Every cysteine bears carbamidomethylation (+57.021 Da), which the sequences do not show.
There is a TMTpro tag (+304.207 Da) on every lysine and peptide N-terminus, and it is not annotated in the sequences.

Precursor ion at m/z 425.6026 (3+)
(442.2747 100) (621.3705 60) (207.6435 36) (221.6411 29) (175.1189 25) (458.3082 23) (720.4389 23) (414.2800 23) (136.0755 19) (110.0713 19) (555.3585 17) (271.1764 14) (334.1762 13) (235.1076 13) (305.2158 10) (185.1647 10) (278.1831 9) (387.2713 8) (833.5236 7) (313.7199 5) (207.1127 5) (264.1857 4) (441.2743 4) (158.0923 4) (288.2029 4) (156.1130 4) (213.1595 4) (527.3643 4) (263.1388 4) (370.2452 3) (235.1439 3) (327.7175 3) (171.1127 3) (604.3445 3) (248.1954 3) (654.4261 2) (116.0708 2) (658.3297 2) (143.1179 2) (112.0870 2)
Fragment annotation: 175.1189: y1+ +R; 288.2029: y2+ +I; 387.2713: y3+ +V; 458.3082: y4+ +A; 621.3705: y5+ +Y; 720.4389: y6+ +V; 833.5236: y7+ +L; 442.2747: b1+ +H; 221.6411: b1++; 555.3585: b2+ +L; 278.1831: b2++; 654.4261: b3+ +V; 327.7175: b3++; 158.0923: y1-NH3+; 271.1764: y2-NH3+; 370.2452: y3-NH3+; 604.3445: y5-NH3+; 414.2800: a1+; 527.3643: a2+; 143.1179: internal AV-CO; 171.1127: internal AV; 185.1647: internal LV-CO; 207.1127: internal YA-CO; 213.1595: internal LV; 235.1076: internal YA; 235.1439: internal VY-CO; 263.1388: internal VY; 334.1762: internal VYA; 110.0713: Imm-H; 112.0870: Imm-R-NH3; 136.0755: Imm-Y; 305.2158: tag ion
Candidates, best first: {"HLVYAVIR": 0.99}
Mods: only the fixed ones
Calculated monoisotopic mass: 1273.7831 Da
Precursor error: +2.2 ppm
Matched intensity: 89%
From protein: Small glutamine-rich tetratricopeptide repeat-containing protein beta (SGTB, Q96EQ0)
Organism: Homo sapiens
Stretches of unproven order: none

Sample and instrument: The sample was obtained from Homo sapiens. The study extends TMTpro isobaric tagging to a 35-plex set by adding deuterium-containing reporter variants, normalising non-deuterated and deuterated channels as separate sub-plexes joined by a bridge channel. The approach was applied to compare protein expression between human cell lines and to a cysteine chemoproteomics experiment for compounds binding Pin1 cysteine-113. Conditions of this sample: material: cells. The peptides result from digestion with trypsin. The fragments were produced by HCD.